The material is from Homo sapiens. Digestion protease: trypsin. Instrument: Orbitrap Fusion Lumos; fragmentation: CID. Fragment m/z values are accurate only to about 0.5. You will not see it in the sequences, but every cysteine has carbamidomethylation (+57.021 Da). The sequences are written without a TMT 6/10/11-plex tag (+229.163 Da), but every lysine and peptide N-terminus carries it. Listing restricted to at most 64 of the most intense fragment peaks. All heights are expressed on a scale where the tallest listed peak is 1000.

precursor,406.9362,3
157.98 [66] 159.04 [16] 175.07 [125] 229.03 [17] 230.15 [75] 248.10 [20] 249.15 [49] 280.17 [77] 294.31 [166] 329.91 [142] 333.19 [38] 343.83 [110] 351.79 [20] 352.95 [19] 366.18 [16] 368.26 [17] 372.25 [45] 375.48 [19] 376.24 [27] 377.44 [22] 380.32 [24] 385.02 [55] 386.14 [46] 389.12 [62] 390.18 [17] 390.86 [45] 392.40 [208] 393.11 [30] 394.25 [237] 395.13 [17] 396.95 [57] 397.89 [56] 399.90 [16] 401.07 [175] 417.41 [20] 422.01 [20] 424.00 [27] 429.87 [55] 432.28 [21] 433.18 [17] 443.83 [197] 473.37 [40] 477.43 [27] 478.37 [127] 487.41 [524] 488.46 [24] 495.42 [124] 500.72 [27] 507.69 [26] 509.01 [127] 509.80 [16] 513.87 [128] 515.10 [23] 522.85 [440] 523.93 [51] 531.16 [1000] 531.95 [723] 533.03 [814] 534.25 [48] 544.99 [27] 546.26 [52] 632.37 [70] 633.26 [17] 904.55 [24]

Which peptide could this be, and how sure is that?
KVTVSAR
Certainty: near certain

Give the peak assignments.
y1 (175.07) | b1++ (294.31) | y3 (333.19) | b2++ (343.83) | b3++ (394.25) | p-H2O+++ (401.07) | y4 (432.28) | b4++ (443.83) | b5-H2O++ (478.37) | b5++ (487.41) | b6-H2O++ (513.87) | b6++ (522.85) | y5 (533.03) | y6 (632.37) | y6 iso1 (633.26)

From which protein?
Condensin complex subunit 3 (NCAPG, Q9BPX3), residues 955 to 961.